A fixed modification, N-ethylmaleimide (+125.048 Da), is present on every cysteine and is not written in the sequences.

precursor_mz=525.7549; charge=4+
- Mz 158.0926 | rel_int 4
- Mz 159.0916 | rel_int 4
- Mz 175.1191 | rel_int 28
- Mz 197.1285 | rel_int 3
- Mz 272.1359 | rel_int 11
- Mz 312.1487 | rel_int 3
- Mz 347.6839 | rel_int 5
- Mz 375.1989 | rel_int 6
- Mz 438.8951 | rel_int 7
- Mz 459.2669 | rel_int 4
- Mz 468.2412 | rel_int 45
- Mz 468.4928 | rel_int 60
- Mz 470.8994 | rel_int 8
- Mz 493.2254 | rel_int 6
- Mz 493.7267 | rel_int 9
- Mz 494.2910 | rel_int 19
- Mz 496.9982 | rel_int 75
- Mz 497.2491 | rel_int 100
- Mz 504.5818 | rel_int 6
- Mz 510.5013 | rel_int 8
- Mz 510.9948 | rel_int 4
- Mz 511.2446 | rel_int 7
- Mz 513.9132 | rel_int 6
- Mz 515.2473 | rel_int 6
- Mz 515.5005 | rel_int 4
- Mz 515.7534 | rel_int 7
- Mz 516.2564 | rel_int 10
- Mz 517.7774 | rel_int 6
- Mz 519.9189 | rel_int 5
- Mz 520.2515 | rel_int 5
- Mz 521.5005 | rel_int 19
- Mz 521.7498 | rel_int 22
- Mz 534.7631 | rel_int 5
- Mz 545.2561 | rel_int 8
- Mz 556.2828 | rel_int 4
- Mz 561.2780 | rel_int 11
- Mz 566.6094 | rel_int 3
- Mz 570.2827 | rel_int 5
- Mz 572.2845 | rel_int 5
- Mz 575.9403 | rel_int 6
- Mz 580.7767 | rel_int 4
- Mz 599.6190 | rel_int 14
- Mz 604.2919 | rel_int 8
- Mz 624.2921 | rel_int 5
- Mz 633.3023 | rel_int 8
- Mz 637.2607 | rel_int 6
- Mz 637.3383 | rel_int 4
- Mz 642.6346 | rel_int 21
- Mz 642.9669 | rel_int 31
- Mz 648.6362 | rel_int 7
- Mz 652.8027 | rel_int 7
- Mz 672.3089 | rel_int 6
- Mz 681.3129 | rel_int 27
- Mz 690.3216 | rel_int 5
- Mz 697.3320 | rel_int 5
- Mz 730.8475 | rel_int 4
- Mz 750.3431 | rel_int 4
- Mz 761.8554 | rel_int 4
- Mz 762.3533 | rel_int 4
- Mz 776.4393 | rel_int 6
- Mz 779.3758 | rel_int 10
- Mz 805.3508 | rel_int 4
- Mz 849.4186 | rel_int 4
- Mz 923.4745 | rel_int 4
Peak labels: 158.09 y1-NH3, 159.09 imm W, 175.12 y1, 197.13 internal PV, 272.14 b4++, 312.15 b5-NH3++, 375.20 y3, 468.24 y17++++, 468.49 y17++++ M+1, 470.90 b14+++, 497.00 y18++++, 497.25 b10-H2O++, 513.91 b15+++, 519.92 y15+++, 520.25 y15+++ M+1, 521.50 precursor-NH3++++, 521.75 precursor-NH3++++ M+1, 534.76 b11++, 545.26 y9++, 561.28 y4, 570.28 b12++, 575.94 b16+++, 580.78 y10++, 599.62 b17+++, 624.29 y11++, 642.63 b18+++, 642.97 b18+++ M+1, 652.80 y12++, 672.31 y5-H2O, 681.31 y13++, 690.32 y5, 697.33 b14-NH3++, 730.85 y14++, 761.86 b15-NH3++, 762.35 b15-NH3++ M+1, 779.38 y15++, 805.35 y6
Best match: DDRRPVGGSAGARDEWAER (0.99)
Chemical formula: C85H134N32O31
Calculated mass: 2098.9893 Da
Matched intensity: 78%
Bonds covered: 17 of 18
Source protein: Serrate RNA effector molecule homolog (Ars2, Q9V9K7)
Species: Drosophila melanogaster
Neutral mass: 2098.990 Da
Residues the ladder does not order: none

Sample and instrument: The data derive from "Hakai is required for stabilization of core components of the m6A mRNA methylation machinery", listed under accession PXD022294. Sampled organism(s): Drosophila melanogaster. Peptides were generated by digestion with trypsin. Spectra were recorded on Q Exactive Plus using HCD fragmentation.